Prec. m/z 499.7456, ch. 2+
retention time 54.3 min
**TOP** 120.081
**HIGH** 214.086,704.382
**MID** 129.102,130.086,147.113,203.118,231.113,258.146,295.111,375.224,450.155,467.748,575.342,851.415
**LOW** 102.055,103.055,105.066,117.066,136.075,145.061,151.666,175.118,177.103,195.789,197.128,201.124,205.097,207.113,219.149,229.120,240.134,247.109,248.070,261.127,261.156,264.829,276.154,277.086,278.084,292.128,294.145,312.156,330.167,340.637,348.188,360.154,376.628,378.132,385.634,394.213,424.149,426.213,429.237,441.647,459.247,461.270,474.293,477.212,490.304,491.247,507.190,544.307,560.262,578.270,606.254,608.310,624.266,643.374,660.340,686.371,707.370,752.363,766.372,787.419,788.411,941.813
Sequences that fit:
- FM[Oxidation]ETVVEK - 99%
Mods: oxidation on M2 | Calculated monoisotopic mass: 997.4790 Da | Precursor error: -2.4 ppm | Intensity explained: 65% | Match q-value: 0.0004 | Residues the ladder does not order: none
Fragment annotation: imm E 102.055, imm F 120.081, y1-H2O 129.102, y1-NH3 130.086, y1 147.113, internal TV 201.124, internal VE 229.120, b2-CH4SO 231.113, y2-H2O 258.146, y2 276.154, internal M[Oxidation]E 277.086, b2 295.111, internal ETV-H2O 312.156, internal ETV 330.167, b3-CH4SO 360.154, y3 375.224, internal M[Oxidation]ET 378.132, y7-CH4SO++ 394.213, b3 424.149, y7++ 426.213, internal ETVV 429.237, p-CH4SO++ 467.748, y4 474.293, b4-H2O 507.190, y5 575.342, b5-H2O 606.254, b5 624.266, y6-H2O 686.371, y6 704.382, y7-CH4SO 787.419, y7 851.415

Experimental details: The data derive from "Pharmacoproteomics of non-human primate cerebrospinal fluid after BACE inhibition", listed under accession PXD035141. The sample originates from Macaca mulatta. The sample: material: cerebrospinal fluid. The protein sample was treated with trypsin for digestion. Peptides were fragmented with HCD and the spectra were recorded on Q Exactive.